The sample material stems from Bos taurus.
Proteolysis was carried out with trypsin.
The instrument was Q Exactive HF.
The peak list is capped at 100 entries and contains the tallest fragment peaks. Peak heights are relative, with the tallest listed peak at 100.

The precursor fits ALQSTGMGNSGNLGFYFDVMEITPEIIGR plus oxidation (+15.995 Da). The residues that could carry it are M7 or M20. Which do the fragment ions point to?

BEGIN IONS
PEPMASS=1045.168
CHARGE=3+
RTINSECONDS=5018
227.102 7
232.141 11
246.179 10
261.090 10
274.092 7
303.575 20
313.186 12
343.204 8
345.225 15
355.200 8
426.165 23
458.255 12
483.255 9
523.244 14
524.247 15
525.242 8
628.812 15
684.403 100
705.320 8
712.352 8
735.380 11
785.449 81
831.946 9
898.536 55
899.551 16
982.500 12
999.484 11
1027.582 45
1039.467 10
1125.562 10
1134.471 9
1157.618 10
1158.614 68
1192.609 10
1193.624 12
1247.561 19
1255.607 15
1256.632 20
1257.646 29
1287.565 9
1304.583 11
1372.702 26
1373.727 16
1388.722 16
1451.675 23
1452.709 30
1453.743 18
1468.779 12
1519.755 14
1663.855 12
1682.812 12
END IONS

The residue carrying it is M7: ALQSTGM(ox)GNSGNLGFYFDVMEITPEIIGR. ion(s): y10 at 1158.614, y12 at 1372.702 and b15 at 1451.675 | fits: M7 | does not fit: M20.

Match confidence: very high, 99%
Fragment assignments: int PE at 227.10, y2 at 232.14, int ME at 261.09, b3 at 313.19, y3 at 345.23, int YFD at 426.17, b5-H2O at 483.26, y6 at 684.40, b7 at 705.32, y7 at 785.45, y8 at 898.54, y9 at 1027.58, b12 at 1134.47, y10 at 1158.61, b13 at 1247.56, b14-NH3 at 1287.57, b14 at 1304.58, y12 at 1372.70, b15 at 1451.68, y13 at 1519.76